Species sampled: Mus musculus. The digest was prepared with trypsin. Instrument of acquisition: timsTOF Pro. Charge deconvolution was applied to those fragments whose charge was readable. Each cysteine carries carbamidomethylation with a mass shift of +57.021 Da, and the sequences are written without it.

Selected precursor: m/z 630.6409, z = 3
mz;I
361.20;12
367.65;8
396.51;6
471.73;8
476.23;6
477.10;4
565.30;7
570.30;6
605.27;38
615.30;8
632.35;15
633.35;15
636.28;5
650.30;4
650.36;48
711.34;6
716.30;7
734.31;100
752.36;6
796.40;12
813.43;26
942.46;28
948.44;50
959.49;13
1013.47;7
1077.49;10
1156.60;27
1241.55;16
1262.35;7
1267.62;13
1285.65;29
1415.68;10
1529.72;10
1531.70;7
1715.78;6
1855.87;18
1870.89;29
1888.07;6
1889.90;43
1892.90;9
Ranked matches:
  QHLASIYEK[hydroxyisobutyryl]EEDWR [90%]
Theoretical neutral mass: 1888.8955 Da
Mass error: +2.8 ppm
Protein's organism: Mus musculus
Neutral mass: 1888.901 Da
Identified fragments: 361.20 = y_2; 367.65 = y_5++; 471.73 = b_8++; 476.23 = y_3; 570.30 = b_9-NH3++; 605.27 = y_4; 632.35 = b_6-H2O; 636.28 = int. YEK[hydroxyisobutyryl]E; 650.36 = b_6; 716.30 = y_5-H2O; 734.31 = y_5; 796.40 = b_7-NH3; 813.43 = b_7; 942.46 = b_8; 948.44 = y_6; 1077.49 = y_7; 1156.60 = b_9; 1267.62 = b_10-H2O; 1285.65 = b_10; 1529.72 = b_12; 1715.78 = b_13; 1889.90 = precursor